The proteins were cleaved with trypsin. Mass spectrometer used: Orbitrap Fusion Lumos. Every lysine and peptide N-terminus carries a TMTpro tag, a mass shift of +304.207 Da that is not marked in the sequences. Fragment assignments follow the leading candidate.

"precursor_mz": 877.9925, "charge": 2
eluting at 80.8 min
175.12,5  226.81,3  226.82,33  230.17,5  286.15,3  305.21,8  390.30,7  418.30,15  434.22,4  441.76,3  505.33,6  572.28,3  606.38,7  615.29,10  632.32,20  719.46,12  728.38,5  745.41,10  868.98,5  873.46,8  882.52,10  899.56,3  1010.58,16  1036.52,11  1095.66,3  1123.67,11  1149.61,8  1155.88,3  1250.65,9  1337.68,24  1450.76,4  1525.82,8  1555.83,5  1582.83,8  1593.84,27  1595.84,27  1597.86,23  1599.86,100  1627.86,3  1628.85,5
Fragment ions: 1337.68: y11; 632.32: y5; 1010.58: b6; 418.30: b1; 719.46: b4; 1036.52: y8; 1123.67: b7; 615.29: y5-NH3; 882.52: b5; 745.41: y6; 1250.65: y10; 1149.61: y9; 873.46: y7; 305.21: cleaved tag; 390.30: a1; 606.38: b3; 505.33: b2; 868.98: prec-H2O++; 728.38: y6-NH3; 175.12: y1; 434.22: y3; 286.15: y2-NH3
First choice: LSTLYQLPTMQR (99%)
Formula: C72[13C]7H132N18[15N]2O22S
Mass error: -1.0 ppm
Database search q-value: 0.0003
Residues whose order the peaks leave open: P8-T9, M10-Q11